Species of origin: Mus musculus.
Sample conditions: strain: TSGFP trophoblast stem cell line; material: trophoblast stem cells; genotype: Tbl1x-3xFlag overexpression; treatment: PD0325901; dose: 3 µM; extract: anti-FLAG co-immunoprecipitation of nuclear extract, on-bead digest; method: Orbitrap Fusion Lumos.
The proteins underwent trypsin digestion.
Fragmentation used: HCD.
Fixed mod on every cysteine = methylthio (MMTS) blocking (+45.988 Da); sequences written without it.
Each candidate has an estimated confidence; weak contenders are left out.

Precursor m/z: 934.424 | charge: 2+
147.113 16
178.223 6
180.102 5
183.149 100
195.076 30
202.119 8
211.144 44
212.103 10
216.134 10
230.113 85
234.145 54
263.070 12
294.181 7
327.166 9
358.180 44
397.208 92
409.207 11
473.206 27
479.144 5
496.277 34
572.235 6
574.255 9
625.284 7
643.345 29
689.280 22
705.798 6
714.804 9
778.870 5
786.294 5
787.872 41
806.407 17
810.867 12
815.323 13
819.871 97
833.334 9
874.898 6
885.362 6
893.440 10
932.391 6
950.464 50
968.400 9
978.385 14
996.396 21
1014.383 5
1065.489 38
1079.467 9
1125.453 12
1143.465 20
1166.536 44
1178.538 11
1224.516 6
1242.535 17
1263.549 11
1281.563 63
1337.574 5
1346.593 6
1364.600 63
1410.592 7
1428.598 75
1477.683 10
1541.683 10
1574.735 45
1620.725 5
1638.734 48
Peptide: TQPIM(ox)DTDGSYFVYSK 99%
Modified residues: oxidation on M5
Monoisotopic mass: 1866.8346 Da
Matched intensity: 84%
Bond coverage: 14 of 15
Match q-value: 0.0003
Peptide ends: one end was not made by the enzyme
Stretches of unproven order: T1-Q2
Ions assigned:
y1	147.11
internal PI-CO	183.15
a2	202.12
internal PI	211.14
b2-H2O	212.10
y2-H2O	216.13
b2	230.11
y2	234.15
internal M(ox)D	263.07
b3	327.17
internal PIM(ox)	358.18
y3	397.21
internal PIM(ox)D	473.21
internal M(ox)DTD	479.14
y4	496.28
internal PIM(ox)DT	574.26
y5	643.35
internal PIM(ox)DTD	689.28
y12-H2O²⁺	705.80
y12²⁺	714.80
y14-CH4SO²⁺	787.87
y6	806.41
y14-H2O²⁺	810.87
y14²⁺	819.87
y15-H2O²⁺	874.90
y7	893.44
y8	950.46
y9	1065.49
y10	1166.54
y11-H2O	1263.55
y11	1281.56
y12-CH4SO	1364.60
y12-H2O	1410.59
y12	1428.60
y13-CH4SO	1477.68
y13	1541.68
y14-CH4SO	1574.74
y14-H2O	1620.73
y14	1638.73